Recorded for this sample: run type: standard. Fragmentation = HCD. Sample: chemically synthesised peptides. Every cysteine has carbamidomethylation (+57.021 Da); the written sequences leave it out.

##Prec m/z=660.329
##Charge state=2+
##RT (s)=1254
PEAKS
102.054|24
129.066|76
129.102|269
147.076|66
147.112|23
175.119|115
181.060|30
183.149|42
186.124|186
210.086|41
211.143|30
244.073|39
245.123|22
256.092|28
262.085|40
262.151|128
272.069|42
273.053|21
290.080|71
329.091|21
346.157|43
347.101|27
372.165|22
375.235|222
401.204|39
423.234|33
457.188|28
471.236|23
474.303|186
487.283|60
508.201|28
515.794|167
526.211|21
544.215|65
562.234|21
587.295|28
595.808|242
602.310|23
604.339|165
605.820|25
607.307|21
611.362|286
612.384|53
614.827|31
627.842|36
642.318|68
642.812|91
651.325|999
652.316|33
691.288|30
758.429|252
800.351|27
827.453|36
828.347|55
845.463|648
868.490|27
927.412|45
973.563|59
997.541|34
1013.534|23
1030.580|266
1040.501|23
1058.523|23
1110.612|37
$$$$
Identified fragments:
- y1 +R, 175.119
- y2 +S, 262.151
- y3 +L, 375.235
- y4 +V, 474.303
- y5 +H, 611.362
- y6 +F, 758.429
- y7 +S, 845.463
- y7^2, 423.234
- y8 +K, 973.563
- y8^2, 487.283
- y9 +G, 1030.580
- y9^2, 515.794
- y10^2 +C, 595.808
- b2 +EC, 290.080
- b3 +G, 347.101
- b5 +KS, 562.234
- y2-NH3, 245.123
- y7-H2O, 827.453
- y10-NH3^2, 587.295
- b2-H2O, 272.069
- b3-H2O, 329.091
- b4-H2O, 457.188
- b5-H2O, 544.215
- b6-H2O, 691.288
- b7-H2O, 828.347
- b8-H2O, 927.412
- b9-H2O, 1040.501
- a1, 102.054
- a2, 262.085
- parent-H2O^2, 651.325
- int(GK), 186.124
- int(CGK), 346.157
- int(SFH), 372.165
- int(SFHV), 471.236
Possible sequences:
1) ECGKSFHVLSR, probability 0.99
Neutral mass: 1318.643 Da